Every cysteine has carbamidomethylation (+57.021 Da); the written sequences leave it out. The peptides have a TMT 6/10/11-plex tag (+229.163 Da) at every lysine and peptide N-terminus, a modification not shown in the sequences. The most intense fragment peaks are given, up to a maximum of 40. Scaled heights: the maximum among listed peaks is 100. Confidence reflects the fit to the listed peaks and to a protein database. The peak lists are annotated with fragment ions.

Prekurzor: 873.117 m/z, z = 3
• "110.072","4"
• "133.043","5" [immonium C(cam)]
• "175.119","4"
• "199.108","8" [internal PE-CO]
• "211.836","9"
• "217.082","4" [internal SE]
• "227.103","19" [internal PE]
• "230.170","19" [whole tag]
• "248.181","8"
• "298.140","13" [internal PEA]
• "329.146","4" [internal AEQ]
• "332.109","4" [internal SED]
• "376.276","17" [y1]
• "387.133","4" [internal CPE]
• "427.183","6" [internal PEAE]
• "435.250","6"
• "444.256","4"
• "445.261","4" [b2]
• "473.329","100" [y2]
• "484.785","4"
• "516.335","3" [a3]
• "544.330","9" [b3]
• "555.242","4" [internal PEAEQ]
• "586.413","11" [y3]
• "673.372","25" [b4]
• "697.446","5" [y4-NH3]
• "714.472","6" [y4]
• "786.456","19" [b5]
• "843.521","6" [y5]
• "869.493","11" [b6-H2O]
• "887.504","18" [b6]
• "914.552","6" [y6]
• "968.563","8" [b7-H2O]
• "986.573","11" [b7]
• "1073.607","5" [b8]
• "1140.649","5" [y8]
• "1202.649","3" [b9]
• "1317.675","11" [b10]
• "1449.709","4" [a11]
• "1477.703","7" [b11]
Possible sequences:
* TNVEITVSEDCPEAEQLPK (confidence 99%)
Backbone bonds with an ion: 16 of 18
Source protein: Uncharacterized protein (Synpcc7942_0667, Q31QH0)
Organism: Synechococcus elongatus
Neutral mass: 2616.329 Da
Order not shown by the fragments: T1-N2, P12-E13

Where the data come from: Sample: Synechococcus elongatus PCC 7942 = FACHB-805. The sample: strain: PCC 7942; method: TMT labelling, nanoLC-MS/MS Q Exactive HF-X, HCD DDA; mixed conditions: uninduced, 2 h induced, 4 h induced degron system (3 replicates each). The digesting enzyme was trypsin.